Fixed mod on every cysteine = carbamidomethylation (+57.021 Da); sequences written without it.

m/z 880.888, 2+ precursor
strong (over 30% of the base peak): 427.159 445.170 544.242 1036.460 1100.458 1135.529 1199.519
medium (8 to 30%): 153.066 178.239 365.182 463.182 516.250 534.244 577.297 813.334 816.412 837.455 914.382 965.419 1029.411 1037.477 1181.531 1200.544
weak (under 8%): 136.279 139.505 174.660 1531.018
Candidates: {"[Gln->pyro-Glu]-QYSTVVADTGDFEAM[Oxidation]K": "90%"}
Modifications: cyclisation to pyroglutamate on the N-terminus and oxidation on M15
Molecular formula: C76H113N17O29S
Precursor neutral mass: 1759.761 Da
Residues the ladder does not order: Q1-T4, G10-E13, A14-K16
Identified fragments: y3 at 365.182; b4-H2O at 445.170; b4 at 463.182; b5-H2O at 544.242; y5-CH4SO at 577.297; y7 at 813.334; y8 at 914.382; y9-CH4SO at 965.419; y9 at 1029.411; y10 at 1100.458; y11-H2O at 1181.531; y11 at 1199.519

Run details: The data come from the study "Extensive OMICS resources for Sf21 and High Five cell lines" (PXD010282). Organisms in this study: Spodoptera frugiperda and Trichoplusia ni. The sample: strain: High Five; material: cells; extract: tryptic peptides, high pH reversed-phase prefractionated; method: MaxQuant Andromeda peak list, HCD FTMS. The protease here was trypsin. Peaks come from MaxQuant's processed lists, in which most multiply charged fragments are given as 1+.